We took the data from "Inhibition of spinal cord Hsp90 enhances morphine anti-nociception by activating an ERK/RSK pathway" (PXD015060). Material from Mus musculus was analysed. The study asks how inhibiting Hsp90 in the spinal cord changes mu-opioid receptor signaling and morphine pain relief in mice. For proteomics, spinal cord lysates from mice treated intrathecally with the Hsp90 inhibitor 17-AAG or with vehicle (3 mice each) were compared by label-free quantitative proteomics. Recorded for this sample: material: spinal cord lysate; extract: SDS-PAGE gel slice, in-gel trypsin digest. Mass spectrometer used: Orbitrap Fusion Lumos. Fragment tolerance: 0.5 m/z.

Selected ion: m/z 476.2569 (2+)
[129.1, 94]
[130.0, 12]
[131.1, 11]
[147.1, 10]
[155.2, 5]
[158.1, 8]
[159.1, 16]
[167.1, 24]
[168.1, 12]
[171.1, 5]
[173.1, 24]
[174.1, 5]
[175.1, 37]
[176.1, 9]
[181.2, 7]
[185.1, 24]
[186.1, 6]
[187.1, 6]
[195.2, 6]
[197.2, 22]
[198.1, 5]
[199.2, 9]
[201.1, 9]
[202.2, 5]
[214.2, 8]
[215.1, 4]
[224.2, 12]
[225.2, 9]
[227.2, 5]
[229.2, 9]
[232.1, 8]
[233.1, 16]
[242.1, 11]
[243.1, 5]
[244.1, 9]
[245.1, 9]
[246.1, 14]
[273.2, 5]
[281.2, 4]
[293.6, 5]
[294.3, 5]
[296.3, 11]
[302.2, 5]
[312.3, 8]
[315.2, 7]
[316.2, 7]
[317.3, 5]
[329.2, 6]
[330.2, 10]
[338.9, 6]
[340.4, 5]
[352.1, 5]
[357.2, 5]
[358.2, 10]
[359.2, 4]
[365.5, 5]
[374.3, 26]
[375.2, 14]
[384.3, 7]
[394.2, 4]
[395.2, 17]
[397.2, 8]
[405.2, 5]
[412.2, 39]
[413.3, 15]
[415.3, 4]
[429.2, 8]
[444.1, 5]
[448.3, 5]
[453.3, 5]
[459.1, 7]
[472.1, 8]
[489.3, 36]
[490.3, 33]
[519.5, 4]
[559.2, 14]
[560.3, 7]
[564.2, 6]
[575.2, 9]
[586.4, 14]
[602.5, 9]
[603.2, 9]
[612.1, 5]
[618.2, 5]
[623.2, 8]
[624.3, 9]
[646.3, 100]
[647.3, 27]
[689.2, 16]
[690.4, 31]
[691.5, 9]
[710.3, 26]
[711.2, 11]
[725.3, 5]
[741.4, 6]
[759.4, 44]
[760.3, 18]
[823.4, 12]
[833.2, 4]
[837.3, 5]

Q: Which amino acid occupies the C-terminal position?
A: R, that is, arginine.

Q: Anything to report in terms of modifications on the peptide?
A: Yes, list oxidation on M6.

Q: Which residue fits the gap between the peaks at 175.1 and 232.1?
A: Subtraction gives 57.0, which matches the residue mass of glycine (G) (57.0).

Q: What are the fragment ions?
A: 158.1: y1-17, 175.1: y1, 224.2: b2-18, 232.1: y2, 242.1: b2, 329.2: b3, 412.2: y7^2, 623.2: y5, 710.3: y6, 711.2: y6 isotope, 759.4: b7-18, 760.3: b7-18 isotope, 823.4: y7

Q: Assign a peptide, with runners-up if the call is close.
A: KLSFPM(ox)GR
Chance of being right: 98%